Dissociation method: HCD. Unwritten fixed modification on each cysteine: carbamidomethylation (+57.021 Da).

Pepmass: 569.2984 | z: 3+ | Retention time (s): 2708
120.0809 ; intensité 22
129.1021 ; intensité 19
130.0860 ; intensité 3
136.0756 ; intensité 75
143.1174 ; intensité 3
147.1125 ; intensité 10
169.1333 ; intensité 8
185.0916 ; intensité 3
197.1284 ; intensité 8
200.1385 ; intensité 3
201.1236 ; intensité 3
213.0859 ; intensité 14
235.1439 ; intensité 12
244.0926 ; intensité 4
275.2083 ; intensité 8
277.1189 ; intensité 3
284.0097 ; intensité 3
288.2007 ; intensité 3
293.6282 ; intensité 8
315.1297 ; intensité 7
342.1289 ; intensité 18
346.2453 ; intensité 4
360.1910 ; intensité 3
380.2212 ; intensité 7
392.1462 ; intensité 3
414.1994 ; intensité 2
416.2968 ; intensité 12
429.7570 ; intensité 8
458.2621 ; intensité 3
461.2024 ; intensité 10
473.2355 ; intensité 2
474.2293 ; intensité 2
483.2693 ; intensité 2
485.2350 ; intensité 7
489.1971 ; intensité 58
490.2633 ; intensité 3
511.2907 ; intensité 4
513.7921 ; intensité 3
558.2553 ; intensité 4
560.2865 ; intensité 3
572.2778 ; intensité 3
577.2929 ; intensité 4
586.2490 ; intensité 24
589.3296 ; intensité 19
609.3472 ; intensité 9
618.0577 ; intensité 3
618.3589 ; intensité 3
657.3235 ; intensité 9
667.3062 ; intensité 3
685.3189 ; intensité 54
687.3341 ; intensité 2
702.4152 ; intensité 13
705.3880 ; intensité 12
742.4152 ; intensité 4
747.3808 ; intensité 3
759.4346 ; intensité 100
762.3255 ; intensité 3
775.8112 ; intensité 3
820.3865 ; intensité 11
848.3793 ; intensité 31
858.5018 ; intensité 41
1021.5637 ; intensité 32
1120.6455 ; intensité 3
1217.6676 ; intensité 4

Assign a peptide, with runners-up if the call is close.
PDEFPVYVGINEAKK
Chance of being right: 99%

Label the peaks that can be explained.
120.0809: F immonium; 129.1021: y1-H2O; 130.0860: y1-NH3; 136.0756: Y immonium; 147.1125: y1; 169.1333: internal-PV-CO; 185.0916: a2; 197.1284: internal-PV; 200.1385: internal-AK; 213.0859: b2; 244.0926: internal-NE; 275.2083: y2; 277.1189: internal-EF; 315.1297: internal-NEA; 342.1289: b3; 346.2453: y3; 360.1910: internal-PVY; 380.2212: y7²⁺; 392.1462: internal-DEF; 414.1994: internal-GINE; 429.7570: y8²⁺; 458.2621: y4-NH3; 461.2024: a4; 473.2355: internal-EFPV; 489.1971: b4; 511.2907: y9²⁺; 558.2553: a5; 586.2490: b5; 589.3296: y5; 609.3472: y11²⁺; 657.3235: a6; 667.3062: b6-H2O; 685.3189: b6; 702.4152: y6; 742.4152: y7-NH3; 759.4346: y7; 820.3865: a7; 848.3793: b7; 858.5018: y8; 1021.5637: y9; 1120.6455: y10

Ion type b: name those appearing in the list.
b2, b3, b4, b5, b6 and b7.